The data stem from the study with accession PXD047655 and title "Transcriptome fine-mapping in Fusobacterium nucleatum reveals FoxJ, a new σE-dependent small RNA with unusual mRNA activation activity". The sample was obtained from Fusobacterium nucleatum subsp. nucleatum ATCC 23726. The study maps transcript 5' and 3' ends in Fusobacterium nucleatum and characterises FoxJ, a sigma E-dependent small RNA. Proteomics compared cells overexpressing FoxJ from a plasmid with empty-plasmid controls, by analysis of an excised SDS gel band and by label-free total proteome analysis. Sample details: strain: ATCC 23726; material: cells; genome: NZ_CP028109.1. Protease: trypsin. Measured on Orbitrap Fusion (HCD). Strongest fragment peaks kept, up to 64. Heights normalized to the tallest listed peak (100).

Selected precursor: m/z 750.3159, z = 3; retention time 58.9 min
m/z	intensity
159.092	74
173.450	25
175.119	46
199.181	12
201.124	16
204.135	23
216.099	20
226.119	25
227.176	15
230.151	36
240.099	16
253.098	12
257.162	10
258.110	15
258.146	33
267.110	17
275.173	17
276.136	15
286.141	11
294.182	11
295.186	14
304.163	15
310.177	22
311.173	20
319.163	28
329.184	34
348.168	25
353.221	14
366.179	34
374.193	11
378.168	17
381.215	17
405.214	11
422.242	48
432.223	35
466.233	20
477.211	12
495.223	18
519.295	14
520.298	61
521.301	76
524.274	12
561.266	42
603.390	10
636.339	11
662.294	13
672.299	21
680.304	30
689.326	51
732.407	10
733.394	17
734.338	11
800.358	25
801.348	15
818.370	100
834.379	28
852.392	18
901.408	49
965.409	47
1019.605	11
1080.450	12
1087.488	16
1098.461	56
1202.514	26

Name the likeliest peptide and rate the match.
EVHEGQATMDWM(ox)EQEQER
Est. probability: 99%

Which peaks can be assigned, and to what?
m/z 159.09: imm(W)
m/z 175.12: y1
m/z 201.12: a2
m/z 240.10: internal EQ-18
m/z 258.11: internal EQ
m/z 267.11: internal HE
m/z 304.16: y2
m/z 348.17: b3-18
m/z 366.18: b3
m/z 432.22: y3
m/z 477.21: b4-18
m/z 495.22: b4
m/z 561.27: y4
m/z 662.29: b6-18
m/z 672.30: y5-17
m/z 680.30: b6
m/z 689.33: y5
m/z 800.36: y6-18
m/z 801.35: y6-17
m/z 818.37: y6
m/z 834.38: b8-18
m/z 852.39: b8
m/z 901.41: y7-64
m/z 965.41: y7
m/z 1080.45: b10-18
m/z 1087.49: y8-64
m/z 1098.46: b10
m/z 1202.51: y9-64